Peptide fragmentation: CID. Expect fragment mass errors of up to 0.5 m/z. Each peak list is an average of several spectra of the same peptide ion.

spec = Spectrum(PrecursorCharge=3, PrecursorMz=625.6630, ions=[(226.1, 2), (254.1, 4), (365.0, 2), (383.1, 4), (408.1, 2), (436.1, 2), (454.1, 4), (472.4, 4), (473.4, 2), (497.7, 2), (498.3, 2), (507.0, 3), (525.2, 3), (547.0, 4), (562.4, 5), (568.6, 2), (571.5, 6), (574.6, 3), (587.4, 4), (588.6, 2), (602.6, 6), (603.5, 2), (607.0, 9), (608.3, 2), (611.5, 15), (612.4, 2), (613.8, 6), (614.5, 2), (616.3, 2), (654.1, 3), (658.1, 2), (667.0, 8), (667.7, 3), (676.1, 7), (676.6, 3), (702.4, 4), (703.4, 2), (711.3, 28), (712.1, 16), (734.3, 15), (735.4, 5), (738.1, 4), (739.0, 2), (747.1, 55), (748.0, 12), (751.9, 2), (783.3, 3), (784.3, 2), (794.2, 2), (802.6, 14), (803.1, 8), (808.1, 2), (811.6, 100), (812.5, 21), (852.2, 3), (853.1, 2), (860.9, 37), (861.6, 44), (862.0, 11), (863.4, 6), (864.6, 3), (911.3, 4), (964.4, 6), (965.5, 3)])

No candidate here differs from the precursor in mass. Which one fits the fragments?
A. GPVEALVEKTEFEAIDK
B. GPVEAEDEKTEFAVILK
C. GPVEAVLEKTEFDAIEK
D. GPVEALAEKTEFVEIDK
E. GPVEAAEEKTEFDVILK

The answer is E. The b and y ions that match come to 8 for A, 14 for B, 8 for C, 10 for D and 24 for E.

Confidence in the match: confident
Fragment annotation:
811.6: y14 2+
747.1: y13 2+
860.9: y15 2+
711.3: y12 2+
734.3: y6
611.5: y10 2+
802.6: y14-H2O 2+
607.0: y16 3+
667.0: y11-H2O 2+
863.4: y7
964.4: y8
735.4: y6 isotope
472.4: y4
587.4: y5
454.1: b5
254.1: b3
911.3: b9
654.1: b7
783.3: b8
864.6: y7 isotope
965.5: y8 isotope
525.2: b6
436.1: b5-H2O
226.1: a3
751.9: b14 2+
784.3: b8 isotope